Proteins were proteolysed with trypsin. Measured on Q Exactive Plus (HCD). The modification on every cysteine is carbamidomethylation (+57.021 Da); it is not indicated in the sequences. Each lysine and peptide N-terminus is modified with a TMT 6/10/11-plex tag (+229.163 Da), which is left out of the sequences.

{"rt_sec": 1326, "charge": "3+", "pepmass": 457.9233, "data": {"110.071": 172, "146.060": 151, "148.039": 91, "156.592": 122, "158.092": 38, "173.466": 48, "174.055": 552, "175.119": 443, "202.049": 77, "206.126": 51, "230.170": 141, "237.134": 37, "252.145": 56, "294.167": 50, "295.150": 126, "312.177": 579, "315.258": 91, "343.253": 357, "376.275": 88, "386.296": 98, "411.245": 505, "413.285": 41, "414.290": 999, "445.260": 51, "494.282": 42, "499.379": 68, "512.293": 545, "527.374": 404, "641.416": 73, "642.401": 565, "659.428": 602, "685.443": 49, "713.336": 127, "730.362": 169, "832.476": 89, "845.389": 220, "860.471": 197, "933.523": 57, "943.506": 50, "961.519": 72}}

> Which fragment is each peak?
y1	175.119
y2	312.177
y2²⁺	156.592
y3	411.245
y3²⁺	206.126
y4	512.293
y5	730.362
y6	845.389
b1	343.253
b2	414.290
b3	527.374
b4	642.401
b5	860.471
b6	961.519
y1-NH3	158.092
y2-H2O	294.167
y2-NH3	295.150
y4-H2O	494.282
y5-NH3	713.336
b6-H2O	943.506
a1	315.258
a2	386.296
a3	499.379
a5	832.476
a6	933.523
internal VH	237.134
immonium H	110.071
cleaved tag	230.170

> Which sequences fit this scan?
LALDW(diox)TVHR (0.90)